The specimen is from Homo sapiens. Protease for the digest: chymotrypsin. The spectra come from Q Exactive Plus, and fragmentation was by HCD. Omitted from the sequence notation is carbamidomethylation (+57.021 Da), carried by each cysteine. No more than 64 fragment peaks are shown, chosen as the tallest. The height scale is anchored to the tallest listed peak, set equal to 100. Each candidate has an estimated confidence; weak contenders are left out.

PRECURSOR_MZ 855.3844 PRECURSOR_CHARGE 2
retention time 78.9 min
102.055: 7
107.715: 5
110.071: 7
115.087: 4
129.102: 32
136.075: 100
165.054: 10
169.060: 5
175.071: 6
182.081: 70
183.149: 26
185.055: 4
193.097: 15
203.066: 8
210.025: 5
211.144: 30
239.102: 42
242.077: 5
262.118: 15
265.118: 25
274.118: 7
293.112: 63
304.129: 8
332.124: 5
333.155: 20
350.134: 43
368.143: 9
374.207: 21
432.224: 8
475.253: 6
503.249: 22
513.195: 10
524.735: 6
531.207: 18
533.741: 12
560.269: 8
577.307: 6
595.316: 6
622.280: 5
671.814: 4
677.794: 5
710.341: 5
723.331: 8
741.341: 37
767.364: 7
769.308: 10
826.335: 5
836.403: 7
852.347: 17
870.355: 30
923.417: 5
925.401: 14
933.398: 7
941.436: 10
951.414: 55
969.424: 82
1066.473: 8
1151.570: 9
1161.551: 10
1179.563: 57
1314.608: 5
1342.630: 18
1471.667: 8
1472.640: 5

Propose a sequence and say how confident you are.
DSGDGVTHTVPIYEGY
Reliability: confident
Other contenders: -

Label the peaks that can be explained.
102.055 -> immonium E, 110.071 -> immonium H, 136.075 -> immonium Y, 175.071 -> a(2), 182.081 -> y(1), 183.149 -> int PI-CO, 185.055 -> b(2)-H2O, 203.066 -> b(2), 211.144 -> int PI, 239.102 -> y(2), 242.077 -> b(3)-H2O, 265.118 -> int YE-CO, 293.112 -> int YE, 350.134 -> y(3)-H2O, 368.143 -> y(3), 374.207 -> int PIY, 503.249 -> int PIYE, 513.195 -> b(6)-H2O, 524.735 -> b(11)-H2O++, 531.207 -> b(6), 533.741 -> b(11)++, 560.269 -> int PIYEG, 671.814 -> b(13)++, 723.331 -> y(6)-H2O, 741.341 -> y(6), 769.308 -> b(8), 852.347 -> b(9)-H2O, 870.355 -> b(9), 941.436 -> a(10), 951.414 -> b(10)-H2O, 969.424 -> b(10), 1066.473 -> b(11), 1151.570 -> a(12), 1161.551 -> b(12)-H2O, 1179.563 -> b(12), 1342.630 -> b(13), 1471.667 -> b(14)

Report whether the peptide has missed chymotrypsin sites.
The count is 1, after Y13.